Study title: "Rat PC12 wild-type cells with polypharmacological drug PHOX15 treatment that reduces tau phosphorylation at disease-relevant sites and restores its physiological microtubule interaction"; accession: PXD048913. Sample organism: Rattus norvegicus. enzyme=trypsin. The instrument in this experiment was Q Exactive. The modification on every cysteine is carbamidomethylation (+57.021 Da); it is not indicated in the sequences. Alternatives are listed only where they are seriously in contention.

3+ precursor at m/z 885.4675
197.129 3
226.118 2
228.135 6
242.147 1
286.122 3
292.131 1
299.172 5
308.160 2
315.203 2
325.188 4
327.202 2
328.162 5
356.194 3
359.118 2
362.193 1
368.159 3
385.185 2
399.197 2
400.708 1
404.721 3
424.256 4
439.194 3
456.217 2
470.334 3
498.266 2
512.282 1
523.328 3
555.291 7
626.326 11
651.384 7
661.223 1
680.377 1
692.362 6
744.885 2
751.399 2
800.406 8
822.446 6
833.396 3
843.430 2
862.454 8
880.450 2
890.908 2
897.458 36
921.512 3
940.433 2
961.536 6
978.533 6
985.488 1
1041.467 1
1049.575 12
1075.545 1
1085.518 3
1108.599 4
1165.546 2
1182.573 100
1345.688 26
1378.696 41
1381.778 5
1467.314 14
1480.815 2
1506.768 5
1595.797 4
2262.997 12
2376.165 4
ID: AVQGGAAAPVVGAVQPVPGMPPMTQAPR - 0.99
Modified residues: none | Chemical formula: C116H192N34O33S2 | Mass error: -1.0 ppm | From protein: U1 small nuclear ribonucleoprotein A (Snrpa, A0A9K3Y6T2) | Position in protein: 124-151 | Order not fixed by the main ion series: A1-Q3, G5-A7, P9-V10, P16-V17, G19-M20, P22-R28
Fragment ions: int(PV) 197.129, int(QP) 226.118, int(VQ) 228.135, int(PGM) 286.122, b3 299.172, int(VQP) 325.188, int(VVGA) 327.202, b4 356.194, y7^2 400.708, int(VQPV) 424.256, b7 555.291, b8 626.326, y14-18^2 744.885, y7 800.406, b10 822.446, y8 897.458, b11 921.512, b12 978.533, b13 1049.575, y10 1085.518, y11-17 1165.546, y11 1182.573, y13 1378.696, y14 1506.768